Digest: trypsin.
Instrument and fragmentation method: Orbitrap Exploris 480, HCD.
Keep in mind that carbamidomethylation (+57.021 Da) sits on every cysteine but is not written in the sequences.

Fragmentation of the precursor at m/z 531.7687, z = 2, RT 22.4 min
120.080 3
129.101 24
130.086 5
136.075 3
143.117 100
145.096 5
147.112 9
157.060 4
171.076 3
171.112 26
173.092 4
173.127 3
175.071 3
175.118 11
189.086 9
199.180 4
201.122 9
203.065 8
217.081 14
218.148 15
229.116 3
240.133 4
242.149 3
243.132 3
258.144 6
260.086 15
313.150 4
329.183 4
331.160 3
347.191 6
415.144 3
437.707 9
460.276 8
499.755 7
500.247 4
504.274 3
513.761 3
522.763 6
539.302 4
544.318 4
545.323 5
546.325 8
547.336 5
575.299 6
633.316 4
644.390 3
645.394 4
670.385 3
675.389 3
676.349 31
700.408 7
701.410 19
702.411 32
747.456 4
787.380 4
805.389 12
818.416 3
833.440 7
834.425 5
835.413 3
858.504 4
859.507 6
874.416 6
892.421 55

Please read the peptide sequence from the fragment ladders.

With a charge of 2+, the precursor at m/z 531.7687 amounts to 1061.523 Da as a neutral molecule.

y series read C-terminus first; origin at water plus a proton (19.018):
y1 147.112: +128.094 = K
y2 218.148: +71.036 = A
y3 347.191: +129.043 = E
y4 460.276: +113.085 = L/I
y5 575.299: +115.023 = D
y6 676.349: +101.050 = T
y7 805.389: +129.040 = E
y8 892.421: +87.032 = S
Last y -> MH+ (whole peptide): 170.11 = a gap that could be A + V, or G + L/I

b series from the N-terminal end, starting value H+ (1.007):
b2 171.112: +170.105 = a gap that could be A + V, or G + L/I
b3 258.144: +87.032 = S

Putting the steps together: [170.105]SETDLEAK. This is not a full sequence. Read L as L or I.

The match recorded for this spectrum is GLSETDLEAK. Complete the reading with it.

Gap 170.105 -> GL (170.106)
Calculated mass 1061.524 Da; observed 1061.523 Da.

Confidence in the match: 99%
Assignments:
mz,ion
129.101,y1-H2O
130.086,y1-NH3
143.117,a2
147.112,y1
171.112,b2
189.086,int. SE-CO
201.122,y2-NH3
217.081,int. SE
218.148,y2
229.116,int. DL
240.133,b3-H2O
243.132,int. LE
258.144,b3
329.183,y3-H2O
347.191,y3
437.707,y8-H2O++
460.276,y4
522.763,prec-H2O++
575.299,y5
676.349,y6
787.380,y7-H2O
805.389,y7
874.416,y8-H2O
892.421,y8